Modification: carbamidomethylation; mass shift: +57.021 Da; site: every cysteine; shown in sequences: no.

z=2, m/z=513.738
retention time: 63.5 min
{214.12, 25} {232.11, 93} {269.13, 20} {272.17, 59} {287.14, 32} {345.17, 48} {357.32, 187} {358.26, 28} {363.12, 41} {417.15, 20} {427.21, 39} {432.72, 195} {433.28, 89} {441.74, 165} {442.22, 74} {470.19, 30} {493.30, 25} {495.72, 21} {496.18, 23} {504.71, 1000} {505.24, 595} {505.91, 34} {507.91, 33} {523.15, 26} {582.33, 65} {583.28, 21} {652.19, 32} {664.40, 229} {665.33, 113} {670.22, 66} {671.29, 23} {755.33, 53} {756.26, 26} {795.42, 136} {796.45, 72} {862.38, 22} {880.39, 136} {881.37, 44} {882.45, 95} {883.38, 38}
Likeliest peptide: SGSMCFPIK - high
Modifications: only the fixed ones; Molecular formula: C44H71N11O13S2; Calculated monoisotopic mass: 1025.4674 Da; Matched intensity: 69%; Cleavages seen: 6 of 8; Protein match: DUF6815 domain-containing protein (AB1Y20_023403, A0AB34JDR4); Taxon: Prymnesium parvum; Neutral mass: 1025.461 Da
Fragment assignments: 504.71 -> p-H2O^2, 664.40 -> y5, 432.72 -> y7-H2O^2, 357.32 -> y3, 441.74 -> y7^2, 795.42 -> y6, 880.39 -> b8, 665.33 -> y5 iso1, 882.45 -> y7, 232.11 -> b3, 796.45 -> y6 iso1, 670.22 -> b6, 345.17 -> b4-H2O, 881.37 -> b8 iso1, 363.12 -> b4, 883.38 -> y7 iso1, 652.19 -> b6-H2O, 358.26 -> y3 iso1, 523.15 -> b5, 214.12 -> b3-H2O, 671.29 -> b6 iso1, 862.38 -> b8-H2O

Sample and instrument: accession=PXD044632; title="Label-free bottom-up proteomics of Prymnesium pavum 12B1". The sample under study is from Prymnesium parvum. Sample conditions: strain: 12B1; material: lyophilized cell pellet; extract: tryptic peptides (urea/SDS lysate). Peptides were generated by digestion with trypsin. Instrument and fragmentation method: Orbitrap Fusion, CID. Fragment tolerance: 0.5 m/z.